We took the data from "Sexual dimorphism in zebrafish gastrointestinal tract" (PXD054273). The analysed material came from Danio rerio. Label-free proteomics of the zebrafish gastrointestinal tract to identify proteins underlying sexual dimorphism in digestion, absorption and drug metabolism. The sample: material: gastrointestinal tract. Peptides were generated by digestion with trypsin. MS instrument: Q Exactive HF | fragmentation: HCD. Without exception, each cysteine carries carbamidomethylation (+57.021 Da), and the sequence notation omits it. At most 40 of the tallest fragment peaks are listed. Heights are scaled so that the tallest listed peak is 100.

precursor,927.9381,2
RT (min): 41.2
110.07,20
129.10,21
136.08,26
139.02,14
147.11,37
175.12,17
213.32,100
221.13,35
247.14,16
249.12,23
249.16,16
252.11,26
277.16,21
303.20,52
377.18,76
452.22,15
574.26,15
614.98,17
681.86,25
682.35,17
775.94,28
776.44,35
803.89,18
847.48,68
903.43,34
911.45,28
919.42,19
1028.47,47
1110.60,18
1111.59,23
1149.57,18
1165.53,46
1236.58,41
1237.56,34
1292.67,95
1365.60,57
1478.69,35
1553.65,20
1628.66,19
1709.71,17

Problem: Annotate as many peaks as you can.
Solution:
ion	m/z
imm H	110.07
y1-H2O	129.10
imm Y	136.08
y1	147.11
a2	221.13
b2	249.12
y3	303.20
b3	377.18
y10-H2O^2+	574.26
y14^2+	803.89
precursor-NH3^2+	919.42
y9	1028.47
y10	1165.53
y11	1236.58
y12	1365.60
y13	1478.69

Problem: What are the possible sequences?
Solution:
1) TFQIEAHSTCVYDGVK: 99%

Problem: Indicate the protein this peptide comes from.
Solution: Cubilin (cubn, A0A8M9PME6), residues 2972 to 2987.

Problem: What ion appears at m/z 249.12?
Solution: m/z 249.12 = b2; the first 2 residues (TF), charge 1+.

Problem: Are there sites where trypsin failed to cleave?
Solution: The peptide contains none.